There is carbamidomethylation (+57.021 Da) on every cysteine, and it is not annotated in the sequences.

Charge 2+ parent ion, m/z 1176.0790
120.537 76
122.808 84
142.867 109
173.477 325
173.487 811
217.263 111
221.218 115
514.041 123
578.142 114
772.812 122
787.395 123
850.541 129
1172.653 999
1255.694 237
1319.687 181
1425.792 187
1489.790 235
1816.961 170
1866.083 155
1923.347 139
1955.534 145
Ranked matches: {"STSDGSPVMAVM[+15.9949]PGTTDTIQVLK": "tentative"}
Measured neutral mass: 2350.143 Da
What each peak is:
1172.653 y11
1319.687 y12 +M[+15.9949]
1489.790 y14 +AV
1816.961 y17 +PVM
1255.694 y12-CH4SO
1425.792 y14-CH4SO

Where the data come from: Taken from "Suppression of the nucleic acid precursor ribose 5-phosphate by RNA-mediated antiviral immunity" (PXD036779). The sample comes from Homo sapiens. Experimental condition: strain: HEK293 (PKR suppressed); material: cells; time: 48 h after transfection; extract: GFP-Trap pull-down, tryptic digest. The digesting enzyme was trypsin. Instrument | Orbitrap Fusion.